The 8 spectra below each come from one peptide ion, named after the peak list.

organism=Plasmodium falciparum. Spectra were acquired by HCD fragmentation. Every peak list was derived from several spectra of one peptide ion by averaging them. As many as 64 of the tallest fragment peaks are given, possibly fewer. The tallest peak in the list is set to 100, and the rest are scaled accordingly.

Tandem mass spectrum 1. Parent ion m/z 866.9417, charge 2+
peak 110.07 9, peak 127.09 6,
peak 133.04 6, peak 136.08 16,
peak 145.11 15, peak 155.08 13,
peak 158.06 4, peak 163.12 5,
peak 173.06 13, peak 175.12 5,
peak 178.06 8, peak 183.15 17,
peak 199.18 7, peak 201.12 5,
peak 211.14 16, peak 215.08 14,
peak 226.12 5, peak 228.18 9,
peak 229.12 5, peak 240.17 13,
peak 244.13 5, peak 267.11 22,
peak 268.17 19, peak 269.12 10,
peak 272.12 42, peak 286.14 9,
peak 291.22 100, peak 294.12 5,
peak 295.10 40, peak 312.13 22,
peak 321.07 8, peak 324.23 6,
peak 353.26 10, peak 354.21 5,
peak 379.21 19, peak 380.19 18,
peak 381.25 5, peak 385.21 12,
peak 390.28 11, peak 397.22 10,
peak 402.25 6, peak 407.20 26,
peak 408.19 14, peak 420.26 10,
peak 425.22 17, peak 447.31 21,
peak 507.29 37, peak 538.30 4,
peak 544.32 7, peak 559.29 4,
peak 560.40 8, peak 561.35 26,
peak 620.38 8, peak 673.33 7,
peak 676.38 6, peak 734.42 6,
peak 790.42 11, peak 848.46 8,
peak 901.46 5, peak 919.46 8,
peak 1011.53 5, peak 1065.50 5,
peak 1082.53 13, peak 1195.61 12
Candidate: (+144.10)-LS(+79.97)LINYSNPSEK(+144.10)
How sure: good, 90%
Mods: an iTRAQ 4-plex tag on the N-terminus, phosphorylation on S2 and an iTRAQ 4-plex tag on K12 | Monoisotopic mass: 1731.8688 Da | Backbone bonds with an ion: 5 of 11
Fragment matches: 291.22 [y1], 507.29 [y3], 136.08 [immonium Y], 145.11 [tag ion], 1082.53 [y8], 1195.61 [y9], 420.26 [y2], 402.25 [y2-H2O], 1065.50 [y8-NH3]

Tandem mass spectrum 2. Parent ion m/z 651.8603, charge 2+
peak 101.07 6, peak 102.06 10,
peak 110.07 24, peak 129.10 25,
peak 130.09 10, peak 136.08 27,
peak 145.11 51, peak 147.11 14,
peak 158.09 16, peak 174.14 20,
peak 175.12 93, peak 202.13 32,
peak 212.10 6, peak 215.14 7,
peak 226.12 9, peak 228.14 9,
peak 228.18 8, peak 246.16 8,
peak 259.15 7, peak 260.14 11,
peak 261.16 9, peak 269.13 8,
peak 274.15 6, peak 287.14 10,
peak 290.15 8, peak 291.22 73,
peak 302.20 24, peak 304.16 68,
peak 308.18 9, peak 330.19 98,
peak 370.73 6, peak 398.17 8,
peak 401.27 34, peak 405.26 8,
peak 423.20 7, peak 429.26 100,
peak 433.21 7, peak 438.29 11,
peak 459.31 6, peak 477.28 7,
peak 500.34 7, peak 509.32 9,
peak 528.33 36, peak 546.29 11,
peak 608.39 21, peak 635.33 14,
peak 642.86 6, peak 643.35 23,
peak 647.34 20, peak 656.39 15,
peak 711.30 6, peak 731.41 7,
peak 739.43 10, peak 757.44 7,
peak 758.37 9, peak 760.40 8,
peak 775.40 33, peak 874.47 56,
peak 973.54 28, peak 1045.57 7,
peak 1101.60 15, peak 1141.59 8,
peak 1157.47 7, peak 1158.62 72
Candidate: (+144.10)-GQVVQTLEER
How sure: firm, 99%
Mods: an iTRAQ 4-plex tag on the N-terminus | Monoisotopic mass: 1301.7061 Da | Backbone bonds with an ion: 9 of 9
Fragment matches: 429.26 [b3], 330.19 [b2], 175.12 [y1], 304.16 [y2], 874.47 [y7], 145.11 [tag ion], 528.33 [b4], 401.27 [a3], 775.40 [y6], 202.13 [b1], 973.54 [y8], 302.20 [a2], 643.35 [precursor-NH3 2+], 647.34 [y5], 174.14 [a1], 158.09 [y1-NH3], 656.39 [b5], 1101.60 [y9], 546.29 [y4], 102.06 [immonium E], 739.43 [b6-H2O], 287.14 [y2-NH3], 758.37 [y6-NH3], 228.14 [internal QV], 433.21 [y3], 215.14 [internal TL], 757.44 [b6], 500.34 [a4], 101.07 [immonium Q], 642.86 [precursor-H2O 2+]

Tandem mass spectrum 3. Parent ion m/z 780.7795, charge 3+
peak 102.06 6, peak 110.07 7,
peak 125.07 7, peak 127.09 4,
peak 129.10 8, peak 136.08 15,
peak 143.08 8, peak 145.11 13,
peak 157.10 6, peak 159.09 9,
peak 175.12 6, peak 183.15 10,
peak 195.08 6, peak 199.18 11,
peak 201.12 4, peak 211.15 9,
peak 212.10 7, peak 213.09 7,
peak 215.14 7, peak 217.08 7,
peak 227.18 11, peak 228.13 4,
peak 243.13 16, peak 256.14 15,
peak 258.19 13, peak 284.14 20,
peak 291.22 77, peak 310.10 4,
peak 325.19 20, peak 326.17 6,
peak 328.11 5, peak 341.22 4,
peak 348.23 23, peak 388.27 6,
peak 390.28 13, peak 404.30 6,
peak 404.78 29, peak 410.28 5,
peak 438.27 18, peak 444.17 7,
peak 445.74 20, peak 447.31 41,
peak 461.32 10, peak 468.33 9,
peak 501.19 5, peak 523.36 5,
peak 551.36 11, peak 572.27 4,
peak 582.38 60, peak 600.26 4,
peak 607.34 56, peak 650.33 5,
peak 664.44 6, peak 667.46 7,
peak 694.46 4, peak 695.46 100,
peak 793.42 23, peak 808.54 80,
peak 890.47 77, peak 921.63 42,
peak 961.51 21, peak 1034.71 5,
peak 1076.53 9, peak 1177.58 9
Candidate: (+144.10)-IPLNLLLLETDAPWC(+57.02)GVK(+144.10)
How sure: firm, 99%
Mods: an iTRAQ 4-plex tag on the N-terminus, carbamidomethylation on C15 and an iTRAQ 4-plex tag on K18 | Monoisotopic mass: 2339.3167 Da | Backbone bonds with an ion: 16 of 17
Fragment matches: 695.46 [b5], 808.54 [b6], 291.22 [y1], 890.47 [y6], 582.38 [b4], 607.34 [y4], 921.63 [b7], 447.31 [y3], 793.42 [y5], 961.51 [y7], 325.19 [internal PLN], 445.74 [y6 2+], 284.14 [internal PW], 438.27 [internal PLNL], 243.13 [internal LE], 256.14 [internal PW-CO], 145.11 [tag ion], 390.28 [y2], 258.19 [b1], 227.18 [internal LL], 199.18 [internal LL-CO], 551.36 [internal PLNLL], 183.15 [internal PL-CO], 211.15 [internal PL], 1076.53 [y8], 468.33 [b3], 1177.58 [y9], 159.09 [immonium W], 129.10 [internal GV-CO], 667.46 [a5], 217.08 [internal TD], 215.14 [internal LE-CO], 444.17 [internal PWC(+57.02)], 157.10 [internal GV], 102.06 [immonium E], 664.44 [internal PLNLLL], 501.19 [internal PWC(+57.02)G], 1034.71 [b8], 228.13 [internal LN], 600.26 [internal PWC(+57.02)GV], 341.22 [internal LNL]

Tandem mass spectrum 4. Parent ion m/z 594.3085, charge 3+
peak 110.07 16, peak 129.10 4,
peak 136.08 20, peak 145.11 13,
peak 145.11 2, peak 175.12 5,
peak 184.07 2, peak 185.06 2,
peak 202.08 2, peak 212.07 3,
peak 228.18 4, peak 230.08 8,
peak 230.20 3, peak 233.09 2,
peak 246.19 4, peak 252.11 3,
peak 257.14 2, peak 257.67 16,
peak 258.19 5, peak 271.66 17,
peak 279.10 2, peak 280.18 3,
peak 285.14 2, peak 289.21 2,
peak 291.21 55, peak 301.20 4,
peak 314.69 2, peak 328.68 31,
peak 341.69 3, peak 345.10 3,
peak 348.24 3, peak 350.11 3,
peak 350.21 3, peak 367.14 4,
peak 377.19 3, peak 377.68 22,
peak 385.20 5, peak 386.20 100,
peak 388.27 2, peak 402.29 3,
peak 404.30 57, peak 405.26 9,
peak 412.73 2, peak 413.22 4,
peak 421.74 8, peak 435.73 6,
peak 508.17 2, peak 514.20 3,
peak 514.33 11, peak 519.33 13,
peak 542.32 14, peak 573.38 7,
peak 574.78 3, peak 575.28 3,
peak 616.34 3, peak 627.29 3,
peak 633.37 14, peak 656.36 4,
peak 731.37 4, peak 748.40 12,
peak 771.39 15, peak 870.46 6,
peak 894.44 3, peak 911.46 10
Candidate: (+144.10)-LFHNDVYDNDIK(+144.10)
How sure: firm, 99%
Mods: an iTRAQ 4-plex tag on the N-terminus and an iTRAQ 4-plex tag on K12 | Monoisotopic mass: 1779.9035 Da | Backbone bonds with an ion: 11 of 11
Fragment matches: 386.20 [b5 2+], 404.30 [y2], 291.21 [y1], 328.68 [b4 2+], 377.68 [b5-NH3 2+], 136.08 [immonium Y], 271.66 [b3 2+], 110.07 [immonium H], 771.39 [b5], 542.32 [b3], 633.37 [y4], 519.33 [y3], 145.11 [tag ion], 748.40 [y5], 514.33 [a3], 911.46 [y6], 405.26 [b2], 230.08 [internal ND], 435.73 [b6 2+], 870.46 [b6], 258.19 [b1], 367.14 [internal HND], 656.36 [b4], 731.37 [y5-NH3], 514.20 [internal FHND], 616.34 [y4-NH3], 575.28 [b8 2+ iso1], 230.20 [a1], 574.78 [b8 2+], 252.11 [internal HN], 377.19 [b5-H2O 2+], 894.44 [y6-NH3], 345.10 [internal DND], 279.10 [internal YD], 285.14 [internal FH], 257.14 [internal FH-CO], 202.08 [internal ND-CO], 508.17 [internal YDND]

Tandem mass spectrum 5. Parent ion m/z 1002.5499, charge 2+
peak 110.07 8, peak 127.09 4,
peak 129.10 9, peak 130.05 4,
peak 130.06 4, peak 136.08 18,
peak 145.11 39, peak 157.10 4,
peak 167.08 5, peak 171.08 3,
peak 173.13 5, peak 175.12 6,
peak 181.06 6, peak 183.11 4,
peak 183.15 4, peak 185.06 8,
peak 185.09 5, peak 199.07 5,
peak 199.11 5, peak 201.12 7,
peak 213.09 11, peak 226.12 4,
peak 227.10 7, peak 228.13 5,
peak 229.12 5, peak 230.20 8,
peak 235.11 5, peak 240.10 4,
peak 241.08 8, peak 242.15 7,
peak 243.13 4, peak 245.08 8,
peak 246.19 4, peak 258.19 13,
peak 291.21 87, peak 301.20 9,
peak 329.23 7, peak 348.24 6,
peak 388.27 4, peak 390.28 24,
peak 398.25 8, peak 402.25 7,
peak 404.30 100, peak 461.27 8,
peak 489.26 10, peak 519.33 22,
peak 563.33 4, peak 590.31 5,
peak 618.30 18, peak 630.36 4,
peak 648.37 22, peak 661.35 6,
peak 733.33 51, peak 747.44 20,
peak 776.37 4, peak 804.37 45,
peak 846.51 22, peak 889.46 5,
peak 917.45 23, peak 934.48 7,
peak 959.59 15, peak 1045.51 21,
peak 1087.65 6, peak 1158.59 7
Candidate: (+144.10)-IAC(+57.02)EDALQIVVEDIK(+144.10)
How sure: firm, 99%
Mods: an iTRAQ 4-plex tag on the N-terminus, carbamidomethylation on C3 and an iTRAQ 4-plex tag on K15 | Monoisotopic mass: 2003.0853 Da | Backbone bonds with an ion: 14 of 14
Fragment matches: 404.30 [y2], 291.21 [y1], 733.33 [b5], 804.37 [b6], 145.11 [tag ion], 917.45 [b7], 846.51 [y6], 519.33 [y3], 648.37 [y4], 1045.51 [b8], 747.44 [y5], 618.30 [b4], 959.59 [y7], 258.19 [b1], 489.26 [b3], 245.08 [internal ED], 461.27 [a3], 230.20 [a1], 329.23 [b2], 201.12 [internal VE-CO], 242.15 [internal LQ], 1158.59 [b9], 1087.65 [y8], 590.31 [a4], 229.12 [internal VE], 889.46 [a7], 630.36 [y4-H2O], 776.37 [a6]

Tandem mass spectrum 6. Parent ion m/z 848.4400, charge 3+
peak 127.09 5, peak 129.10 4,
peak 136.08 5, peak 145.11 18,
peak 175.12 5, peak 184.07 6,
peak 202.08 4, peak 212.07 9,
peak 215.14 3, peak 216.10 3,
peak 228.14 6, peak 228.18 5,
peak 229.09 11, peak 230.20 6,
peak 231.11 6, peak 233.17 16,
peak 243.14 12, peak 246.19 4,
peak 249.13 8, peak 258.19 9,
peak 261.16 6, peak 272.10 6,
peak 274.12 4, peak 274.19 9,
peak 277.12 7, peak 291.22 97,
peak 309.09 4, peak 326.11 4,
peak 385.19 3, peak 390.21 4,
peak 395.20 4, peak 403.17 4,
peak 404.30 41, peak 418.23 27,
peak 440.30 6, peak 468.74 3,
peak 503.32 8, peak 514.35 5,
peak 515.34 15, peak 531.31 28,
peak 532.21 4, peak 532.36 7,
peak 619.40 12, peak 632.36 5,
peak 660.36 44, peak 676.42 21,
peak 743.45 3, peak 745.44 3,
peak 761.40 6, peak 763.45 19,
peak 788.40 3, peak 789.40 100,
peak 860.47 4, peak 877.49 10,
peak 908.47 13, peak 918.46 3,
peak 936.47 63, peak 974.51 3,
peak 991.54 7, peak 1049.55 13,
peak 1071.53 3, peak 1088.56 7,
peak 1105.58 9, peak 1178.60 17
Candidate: (+144.10)-IC(+57.02)LEEFIEFINNNSGSQIK(+144.10)
How sure: firm, 99%
Mods: an iTRAQ 4-plex tag on the N-terminus, carbamidomethylation on C2 and an iTRAQ 4-plex tag on K19 | Monoisotopic mass: 2542.2981 Da | Backbone bonds with an ion: 17 of 18
Fragment matches: 789.40 [b5], 291.22 [y1], 936.47 [b6], 660.36 [b4], 404.30 [y2], 531.31 [b3], 418.23 [b2], 676.42 [y5], 763.45 [y6], 145.11 [tag ion], 1178.60 [b8], 233.17 [internal FI-CO], 515.34 [y3-NH3], 908.47 [a6], 1049.55 [b7], 243.14 [internal LE], 619.40 [y4], 229.09 [internal NN], 877.49 [y7], 258.19 [b1], 1105.58 [y9], 274.19 [y1-NH3], 503.32 [a3], 249.13 [internal EF-CO], 1088.56 [y9-NH3], 991.54 [y8], 277.12 [internal EF], 532.36 [y3], 228.14 [internal IN], 261.16 [internal FI], 761.40 [a5], 230.20 [a1], 184.07 [internal NS-H2O], 632.36 [a4], 514.35 [y3-H2O], 860.47 [y7-NH3], 532.21 [internal C(+57.02)LEE], 202.08 [internal NS], 274.12 [internal C(+57.02)L], 390.21 [internal EFI], 403.17 [internal C(+57.02)LE], 216.10 [internal SQ], 974.51 [y8-NH3], 215.14 [internal LE-CO], 745.44 [y6-H2O], 918.46 [b6-H2O]

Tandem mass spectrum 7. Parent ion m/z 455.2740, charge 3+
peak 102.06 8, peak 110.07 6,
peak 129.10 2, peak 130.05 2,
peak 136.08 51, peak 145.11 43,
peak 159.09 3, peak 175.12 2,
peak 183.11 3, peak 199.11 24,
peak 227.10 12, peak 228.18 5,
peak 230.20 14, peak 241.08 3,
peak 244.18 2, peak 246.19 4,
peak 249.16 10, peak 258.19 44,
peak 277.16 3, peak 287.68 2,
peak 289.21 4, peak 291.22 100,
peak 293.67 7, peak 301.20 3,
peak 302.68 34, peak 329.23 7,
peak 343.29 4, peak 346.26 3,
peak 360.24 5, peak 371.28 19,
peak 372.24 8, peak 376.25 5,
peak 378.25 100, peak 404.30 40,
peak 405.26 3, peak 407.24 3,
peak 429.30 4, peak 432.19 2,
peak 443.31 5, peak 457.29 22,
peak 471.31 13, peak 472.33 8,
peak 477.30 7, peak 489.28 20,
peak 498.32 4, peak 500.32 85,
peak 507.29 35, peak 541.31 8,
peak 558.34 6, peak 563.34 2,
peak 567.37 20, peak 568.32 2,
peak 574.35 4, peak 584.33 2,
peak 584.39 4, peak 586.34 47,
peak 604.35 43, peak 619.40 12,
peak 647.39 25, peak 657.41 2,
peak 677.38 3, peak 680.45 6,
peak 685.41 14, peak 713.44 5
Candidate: (+144.10)-LIEFIPESK(+144.10)
How sure: firm, 99%
Mods: an iTRAQ 4-plex tag on the N-terminus and an iTRAQ 4-plex tag on K9 | Monoisotopic mass: 1362.8002 Da | Backbone bonds with an ion: 8 of 8
Fragment matches: 291.22 [y1], 378.25 [y2], 500.32 [b3], 586.34 [y4-H2O], 258.19 [b1], 604.35 [y4], 145.11 [tag ion], 507.29 [y3], 302.68 [y4 2+], 647.39 [b4], 199.11 [internal PE-CO], 489.28 [y3-H2O], 371.28 [b2], 230.20 [a1], 227.10 [internal PE], 619.40 [a4], 102.06 [immonium E], 472.33 [a3], 293.67 [y4-H2O 2+], 360.24 [y2-H2O], 343.29 [a2]

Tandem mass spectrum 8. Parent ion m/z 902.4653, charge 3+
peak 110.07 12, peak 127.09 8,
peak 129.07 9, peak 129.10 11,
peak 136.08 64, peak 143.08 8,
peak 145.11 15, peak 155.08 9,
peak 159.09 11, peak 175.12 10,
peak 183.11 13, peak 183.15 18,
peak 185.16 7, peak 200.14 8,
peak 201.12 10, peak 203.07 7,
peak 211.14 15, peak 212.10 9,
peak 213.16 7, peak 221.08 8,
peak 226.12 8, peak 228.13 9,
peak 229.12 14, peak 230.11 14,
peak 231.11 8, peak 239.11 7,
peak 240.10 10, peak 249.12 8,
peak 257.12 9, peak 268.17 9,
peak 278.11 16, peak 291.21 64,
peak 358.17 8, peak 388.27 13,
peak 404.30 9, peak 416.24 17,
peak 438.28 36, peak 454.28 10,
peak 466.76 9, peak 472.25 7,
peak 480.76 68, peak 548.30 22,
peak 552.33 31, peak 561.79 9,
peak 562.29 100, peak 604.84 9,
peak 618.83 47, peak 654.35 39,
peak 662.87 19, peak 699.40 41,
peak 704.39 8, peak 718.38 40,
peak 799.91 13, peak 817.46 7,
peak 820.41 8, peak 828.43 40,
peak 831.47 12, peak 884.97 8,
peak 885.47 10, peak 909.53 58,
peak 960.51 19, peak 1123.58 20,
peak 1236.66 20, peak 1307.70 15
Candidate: (+144.10)-K(+144.10)NWNEYIAQYGLFTQQVLDS
How sure: firm, 99%
Mods: an iTRAQ 4-plex tag on the N-terminus and an iTRAQ 4-plex tag on K1 | Monoisotopic mass: 2704.3741 Da | Backbone bonds with an ion: 10 of 19
Fragment matches: 562.29 [b6 2+], 480.76 [b5 2+], 136.08 [immonium Y], 618.83 [b7 2+], 718.38 [b9 2+], 828.43 [b11 2+], 654.35 [b8 2+], 1236.66 [b7], 1123.58 [b6], 960.51 [b5], 416.24 [b4 2+], 1307.70 [b8], 145.11 [tag ion], 230.11 [internal TQ], 229.12 [internal LD], 799.91 [b10 2+], 831.47 [b4], 159.09 [immonium W], 201.12 [internal LD-CO], 885.47 [b12 2+ iso1], 257.12 [internal QQ], 212.10 [internal TQ-H2O], 228.13 [internal QV], 249.12 [internal FT], 358.17 [internal TQQ], 221.08 [y2], 200.14 [internal QV-CO], 884.97 [b12 2+], 231.11 [internal FT-H2O], 203.07 [y2-H2O], 213.16 [internal VL], 185.16 [internal VL-CO]